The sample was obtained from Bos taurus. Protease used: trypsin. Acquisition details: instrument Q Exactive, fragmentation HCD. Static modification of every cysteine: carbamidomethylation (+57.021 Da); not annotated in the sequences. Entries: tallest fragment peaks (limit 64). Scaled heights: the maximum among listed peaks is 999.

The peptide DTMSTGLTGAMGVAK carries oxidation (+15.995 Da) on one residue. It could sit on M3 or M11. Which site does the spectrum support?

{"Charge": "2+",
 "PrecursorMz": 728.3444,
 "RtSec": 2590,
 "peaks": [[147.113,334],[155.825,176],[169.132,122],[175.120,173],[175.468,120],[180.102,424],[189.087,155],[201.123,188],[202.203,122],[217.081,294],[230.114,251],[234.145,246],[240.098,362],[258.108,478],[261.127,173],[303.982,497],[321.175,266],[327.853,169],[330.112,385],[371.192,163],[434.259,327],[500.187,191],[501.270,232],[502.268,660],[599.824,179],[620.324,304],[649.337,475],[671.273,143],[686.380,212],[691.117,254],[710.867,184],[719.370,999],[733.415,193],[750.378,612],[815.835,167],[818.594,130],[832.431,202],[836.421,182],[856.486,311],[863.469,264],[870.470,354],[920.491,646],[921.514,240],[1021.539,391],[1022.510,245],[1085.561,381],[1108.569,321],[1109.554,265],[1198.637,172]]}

The assignment to M11 agrees with y7 at 649.337, y8 at 750.378 and y10 at 920.491, while the assignment to M3 does not. The modification is placed on M11, which gives DTMSTGLTGAM(ox)GVAK.

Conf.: 99%
Fragment assignments: 502.268 is y11-H2O^2+, 920.491 is y10, 750.378 is y8, 649.337 is y7, 1021.539 is y11, 330.112 is b3-H2O, 147.113 is y1, 1108.569 is y12, 856.486 is y10-CH4SO, 217.081 is b2, 863.469 is y9, 230.114 is int(TGA), 686.380 is y8-CH4SO, 201.123 is y2-NH3, 189.087 is a2